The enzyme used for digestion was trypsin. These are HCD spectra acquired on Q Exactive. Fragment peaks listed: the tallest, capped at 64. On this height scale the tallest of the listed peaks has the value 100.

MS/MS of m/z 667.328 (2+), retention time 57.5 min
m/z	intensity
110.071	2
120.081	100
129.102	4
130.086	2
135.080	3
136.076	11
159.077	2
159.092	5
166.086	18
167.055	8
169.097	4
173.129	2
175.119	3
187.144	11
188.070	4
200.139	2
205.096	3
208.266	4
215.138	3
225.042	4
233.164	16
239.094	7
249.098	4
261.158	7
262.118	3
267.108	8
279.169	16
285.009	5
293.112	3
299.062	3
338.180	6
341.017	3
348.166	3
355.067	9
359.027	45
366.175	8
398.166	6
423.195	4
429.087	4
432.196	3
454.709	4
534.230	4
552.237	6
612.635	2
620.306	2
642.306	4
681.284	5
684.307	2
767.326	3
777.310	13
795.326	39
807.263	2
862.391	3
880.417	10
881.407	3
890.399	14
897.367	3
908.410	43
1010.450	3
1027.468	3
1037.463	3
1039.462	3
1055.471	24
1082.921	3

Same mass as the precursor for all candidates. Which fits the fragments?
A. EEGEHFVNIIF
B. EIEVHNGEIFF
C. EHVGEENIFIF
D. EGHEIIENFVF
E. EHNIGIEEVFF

C. b and y ions matched in the spectrum: 3 for A, 3 for B, 12 for C, 1 for D and 2 for E.

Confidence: 99%
Labelled peaks:
166.086  y(1) +F
279.169  y(2) +I
267.108  b(2) +EH
366.175  b(3) +V
423.195  b(4) +G
552.237  b(5) +E
681.284  b(6) +E
795.326  b(7) +N
398.166  b(7)++
908.410  b(8) +I
454.709  b(8)++
1055.471  b(9) +F
261.158  y(2)-H2O
249.098  b(2)-H2O
348.166  b(3)-H2O
534.230  b(5)-H2O
777.310  b(7)-H2O
890.399  b(8)-H2O
1037.463  b(9)-H2O
338.180  a(3)
767.326  a(7)
880.417  a(8)
110.071  imm. H
120.081  imm. F